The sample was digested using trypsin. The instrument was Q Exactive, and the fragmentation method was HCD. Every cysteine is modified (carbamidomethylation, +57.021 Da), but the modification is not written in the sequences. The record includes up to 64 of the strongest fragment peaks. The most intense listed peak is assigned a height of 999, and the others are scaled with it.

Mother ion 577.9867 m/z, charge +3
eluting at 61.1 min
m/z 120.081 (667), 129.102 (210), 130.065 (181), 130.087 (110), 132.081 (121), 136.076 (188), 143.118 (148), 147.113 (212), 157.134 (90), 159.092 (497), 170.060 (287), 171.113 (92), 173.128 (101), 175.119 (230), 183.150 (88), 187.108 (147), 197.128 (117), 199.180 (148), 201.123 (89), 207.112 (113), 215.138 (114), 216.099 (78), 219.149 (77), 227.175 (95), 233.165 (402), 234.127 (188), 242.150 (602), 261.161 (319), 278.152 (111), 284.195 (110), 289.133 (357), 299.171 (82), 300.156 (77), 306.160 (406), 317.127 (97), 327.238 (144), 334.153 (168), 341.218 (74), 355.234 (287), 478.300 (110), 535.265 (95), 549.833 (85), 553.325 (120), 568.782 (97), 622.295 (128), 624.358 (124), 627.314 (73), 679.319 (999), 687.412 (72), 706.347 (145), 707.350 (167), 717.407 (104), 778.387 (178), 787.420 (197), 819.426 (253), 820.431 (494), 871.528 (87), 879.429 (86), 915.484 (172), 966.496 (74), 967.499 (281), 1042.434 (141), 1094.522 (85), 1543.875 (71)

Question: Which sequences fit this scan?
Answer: GALIIGITNTVGSSICR (confidence 0.99)

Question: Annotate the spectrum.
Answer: y1+ at 175.119; y4+ at 535.265; y5+ at 622.295; y6+ at 679.319; y7+ at 778.387; y8+ at 879.429; y10+ at 1094.522; b3+ at 242.150; b4+ at 355.234; a4+ at 327.238; internal IIG at 284.195

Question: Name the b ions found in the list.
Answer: b3 and b4.

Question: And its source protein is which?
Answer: glutamine--fructose-6-phosphate transaminase (isomerizing) (PSYICH_LOCUS6960, A0A9P0CR96), residues 448 to 464.